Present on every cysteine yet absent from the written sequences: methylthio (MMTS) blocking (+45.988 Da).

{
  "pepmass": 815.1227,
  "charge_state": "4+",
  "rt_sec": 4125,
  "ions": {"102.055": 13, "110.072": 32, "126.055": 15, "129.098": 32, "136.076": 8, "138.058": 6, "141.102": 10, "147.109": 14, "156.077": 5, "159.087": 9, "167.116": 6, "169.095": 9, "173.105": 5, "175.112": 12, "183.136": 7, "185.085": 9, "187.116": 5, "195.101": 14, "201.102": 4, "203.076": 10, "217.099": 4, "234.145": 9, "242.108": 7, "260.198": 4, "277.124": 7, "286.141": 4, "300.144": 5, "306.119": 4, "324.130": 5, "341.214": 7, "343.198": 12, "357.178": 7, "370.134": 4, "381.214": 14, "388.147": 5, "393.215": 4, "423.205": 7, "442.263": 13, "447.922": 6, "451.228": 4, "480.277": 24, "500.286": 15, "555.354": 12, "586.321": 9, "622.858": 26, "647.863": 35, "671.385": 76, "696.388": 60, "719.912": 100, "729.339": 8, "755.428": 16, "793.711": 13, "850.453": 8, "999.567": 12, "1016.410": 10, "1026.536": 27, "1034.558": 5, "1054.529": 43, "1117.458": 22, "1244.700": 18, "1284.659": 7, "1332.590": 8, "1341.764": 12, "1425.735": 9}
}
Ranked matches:
- GSEPSTAVADDDDDDEEAPPPIIAPRPDHTK | 0.60
Measured neutral mass: 3256.462 Da
What each peak is: 102.06 imm(E) | 110.07 imm(H) | 286.14 int. PST | 343.20 int. TAVA | 357.18 int. PSTA | 447.92 y12+++ | 480.28 y13+++ | 622.86 y11++ | 671.39 y12++ | 719.91 y13++ | 729.34 b8+ | 755.43 y14++ | 850.45 y7+ | 1244.70 y11+ | 1341.76 y12+

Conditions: Sample: Gallus gallus. Sample details: strain: specific-pathogen-free White Leghorn; material: spleen; time: 4 days post-infection. The enzyme used for digestion was trypsin. The measurements were made on Q Exactive.